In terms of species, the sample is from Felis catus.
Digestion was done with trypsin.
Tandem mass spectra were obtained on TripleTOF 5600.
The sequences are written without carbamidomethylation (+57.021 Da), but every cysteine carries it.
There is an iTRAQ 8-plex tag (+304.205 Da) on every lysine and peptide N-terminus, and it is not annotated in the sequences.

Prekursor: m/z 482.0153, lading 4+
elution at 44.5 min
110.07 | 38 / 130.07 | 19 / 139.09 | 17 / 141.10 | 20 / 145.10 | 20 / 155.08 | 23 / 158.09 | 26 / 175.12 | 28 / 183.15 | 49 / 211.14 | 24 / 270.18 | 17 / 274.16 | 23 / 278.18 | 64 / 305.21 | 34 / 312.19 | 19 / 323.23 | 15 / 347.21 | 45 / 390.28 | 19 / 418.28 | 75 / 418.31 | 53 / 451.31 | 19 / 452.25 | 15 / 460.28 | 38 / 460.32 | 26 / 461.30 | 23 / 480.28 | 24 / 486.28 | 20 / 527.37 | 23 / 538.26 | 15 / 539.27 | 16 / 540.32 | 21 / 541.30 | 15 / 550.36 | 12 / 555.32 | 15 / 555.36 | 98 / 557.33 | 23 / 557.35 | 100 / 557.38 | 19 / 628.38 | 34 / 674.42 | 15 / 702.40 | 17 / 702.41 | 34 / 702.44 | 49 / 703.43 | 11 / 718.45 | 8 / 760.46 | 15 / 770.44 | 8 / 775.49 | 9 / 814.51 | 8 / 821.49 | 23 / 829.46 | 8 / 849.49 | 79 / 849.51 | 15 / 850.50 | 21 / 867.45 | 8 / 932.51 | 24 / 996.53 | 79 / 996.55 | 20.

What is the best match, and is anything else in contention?
LHFFM(ox)PGFAPLTAR, high

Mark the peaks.
110.07 is imm(H), 158.09 is y1-NH3, 175.12 is y1, 278.18 is b2++, 305.21 is tag ion, 460.28 is y4, 527.37 is a2, 540.32 is y5-NH3, 555.36 is b2, 557.35 is y5, 628.38 is y6, 674.42 is a3, 702.41 is b3, 821.49 is a4, 849.49 is b4, 996.53 is b5

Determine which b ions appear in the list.
b2, b3, b4 and b5.

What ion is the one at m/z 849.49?
The identity of the m/z 849.49 peak is b4: the first 4 residues (LHFF), charge 1+.